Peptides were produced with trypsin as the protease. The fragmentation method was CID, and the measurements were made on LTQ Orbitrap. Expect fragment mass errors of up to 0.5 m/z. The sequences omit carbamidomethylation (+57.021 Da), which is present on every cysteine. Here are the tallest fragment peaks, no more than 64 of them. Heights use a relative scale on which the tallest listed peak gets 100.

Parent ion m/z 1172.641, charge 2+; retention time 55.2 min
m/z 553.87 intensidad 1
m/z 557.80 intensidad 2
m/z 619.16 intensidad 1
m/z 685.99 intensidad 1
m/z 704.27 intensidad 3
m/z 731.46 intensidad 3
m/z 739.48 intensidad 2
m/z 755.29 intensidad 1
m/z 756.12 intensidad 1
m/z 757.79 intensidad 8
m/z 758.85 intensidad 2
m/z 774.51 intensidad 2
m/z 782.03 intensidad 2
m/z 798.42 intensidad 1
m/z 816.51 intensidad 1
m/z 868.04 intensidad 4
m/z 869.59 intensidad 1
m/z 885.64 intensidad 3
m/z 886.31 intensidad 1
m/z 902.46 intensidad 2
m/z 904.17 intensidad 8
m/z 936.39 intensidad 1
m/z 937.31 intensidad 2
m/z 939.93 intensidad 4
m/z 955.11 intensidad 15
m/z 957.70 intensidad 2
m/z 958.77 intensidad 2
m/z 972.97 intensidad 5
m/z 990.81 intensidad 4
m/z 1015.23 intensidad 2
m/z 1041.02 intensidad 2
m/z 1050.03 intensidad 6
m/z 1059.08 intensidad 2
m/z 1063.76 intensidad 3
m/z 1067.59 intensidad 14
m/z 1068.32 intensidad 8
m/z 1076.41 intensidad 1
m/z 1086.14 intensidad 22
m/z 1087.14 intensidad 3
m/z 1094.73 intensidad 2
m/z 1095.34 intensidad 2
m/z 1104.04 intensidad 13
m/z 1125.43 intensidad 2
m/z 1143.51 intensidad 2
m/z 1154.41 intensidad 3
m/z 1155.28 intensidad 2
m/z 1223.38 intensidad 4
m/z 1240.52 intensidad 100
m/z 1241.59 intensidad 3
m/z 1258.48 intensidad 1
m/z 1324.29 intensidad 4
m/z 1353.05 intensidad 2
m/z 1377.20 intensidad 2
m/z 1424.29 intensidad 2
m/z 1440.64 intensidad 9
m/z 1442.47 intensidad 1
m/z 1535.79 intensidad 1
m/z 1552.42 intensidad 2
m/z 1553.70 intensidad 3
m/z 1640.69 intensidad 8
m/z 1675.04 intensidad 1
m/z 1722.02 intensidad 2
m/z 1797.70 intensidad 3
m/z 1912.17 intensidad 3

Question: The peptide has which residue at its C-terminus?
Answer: R, that is, arginine.

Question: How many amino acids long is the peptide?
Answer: 21 amino acid residues.

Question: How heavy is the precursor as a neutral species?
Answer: It comes to 2343.267 Da, via (m/z − 1.00728) × 2.

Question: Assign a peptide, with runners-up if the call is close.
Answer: TVDLFQSLSIPQLQNLDGLSR (99%)

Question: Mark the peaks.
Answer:
704.27  b(6)
886.31  b(8)-H2O
904.17  b(8)
1125.43  y(10)-H2O
1240.52  y(11)
1241.59  y(11) isotope
1440.64  y(13)
1640.69  y(15)
1797.70  b(16)

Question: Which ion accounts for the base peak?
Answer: What appears at m/z 1240.52 is y(11), namely the last 11 residues (PQLQNLDGLSR), charge 1+.

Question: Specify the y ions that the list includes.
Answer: y11, y13 and y15.

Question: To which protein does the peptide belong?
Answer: Exopolyphosphatase/guanosine-5'-triphosphate, 3'-diphosphate pyrophosphatase (C8U37_12312, A0A2T5IBN7), residues 243 to 263.